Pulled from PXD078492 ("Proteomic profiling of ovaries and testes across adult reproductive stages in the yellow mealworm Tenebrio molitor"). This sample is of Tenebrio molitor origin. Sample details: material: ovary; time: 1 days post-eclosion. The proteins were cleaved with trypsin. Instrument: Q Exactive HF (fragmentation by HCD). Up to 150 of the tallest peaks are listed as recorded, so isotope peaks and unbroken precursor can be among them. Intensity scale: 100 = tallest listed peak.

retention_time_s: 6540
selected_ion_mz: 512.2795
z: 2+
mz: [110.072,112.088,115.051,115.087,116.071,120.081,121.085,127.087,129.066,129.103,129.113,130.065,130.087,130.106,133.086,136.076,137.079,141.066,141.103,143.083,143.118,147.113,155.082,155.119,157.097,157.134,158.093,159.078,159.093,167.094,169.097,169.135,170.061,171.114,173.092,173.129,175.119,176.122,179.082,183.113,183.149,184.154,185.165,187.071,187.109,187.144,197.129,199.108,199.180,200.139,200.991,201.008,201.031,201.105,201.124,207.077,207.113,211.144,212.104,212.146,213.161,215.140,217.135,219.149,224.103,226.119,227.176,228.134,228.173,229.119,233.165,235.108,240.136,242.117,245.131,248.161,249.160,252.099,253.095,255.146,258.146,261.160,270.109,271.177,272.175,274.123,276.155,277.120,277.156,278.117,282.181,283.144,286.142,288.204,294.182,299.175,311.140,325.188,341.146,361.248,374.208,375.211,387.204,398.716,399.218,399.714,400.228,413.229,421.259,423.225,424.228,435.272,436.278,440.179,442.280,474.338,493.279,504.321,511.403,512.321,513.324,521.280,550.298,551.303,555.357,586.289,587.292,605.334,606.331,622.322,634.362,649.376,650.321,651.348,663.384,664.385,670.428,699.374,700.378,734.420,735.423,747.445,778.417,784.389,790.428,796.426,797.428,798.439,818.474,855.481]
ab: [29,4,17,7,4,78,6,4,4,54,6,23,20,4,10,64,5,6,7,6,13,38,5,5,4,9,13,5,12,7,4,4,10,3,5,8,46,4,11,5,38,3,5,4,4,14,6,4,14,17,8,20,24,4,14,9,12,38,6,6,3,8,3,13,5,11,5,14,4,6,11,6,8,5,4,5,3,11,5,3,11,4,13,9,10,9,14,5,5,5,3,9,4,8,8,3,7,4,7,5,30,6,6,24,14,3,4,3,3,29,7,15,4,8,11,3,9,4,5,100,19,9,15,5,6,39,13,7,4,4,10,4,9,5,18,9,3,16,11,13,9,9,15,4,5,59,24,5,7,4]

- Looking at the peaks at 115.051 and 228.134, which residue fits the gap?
  Difference 113.083, in line with leucine or isoleucine (L/I) (residue mass 113.084).

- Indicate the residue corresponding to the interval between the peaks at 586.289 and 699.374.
  Difference 113.085, in line with leucine or isoleucine (L/I) (residue mass 113.084).

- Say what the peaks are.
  [(147.113, "y1"), (276.155, "y2"), (423.225, "y3"), (586.289, "y4"), (699.374, "y5"), (796.426, "y6"), (398.716, "y6^2"), (115.051, "b1"), (228.134, "b2"), (325.188, "b3"), (129.103, "y1-18"), (130.087, "y1-17"), (258.146, "y2-18"), (778.417, "y6-18"), (200.139, "a2"), (374.208, "int PLY"), (440.179, "int YFE"), (521.280, "int PLYF"), (650.321, "int PLYFE"), (120.081, "Imm-F"), (136.076, "Imm-Y"), (121.085, "Imm-F isotope"), (137.079, "Imm-Y isotope"), (277.156, "y2 isotope"), (375.211, "int PLY isotope"), (399.218, "y6^2 isotope"), (424.228, "y3 isotope"), (587.292, "y4 isotope"), (700.378, "y5 isotope"), (797.428, "y6 isotope")]

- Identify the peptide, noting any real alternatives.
  [Carbamyl]-AIPLYFEK (prob. 85%)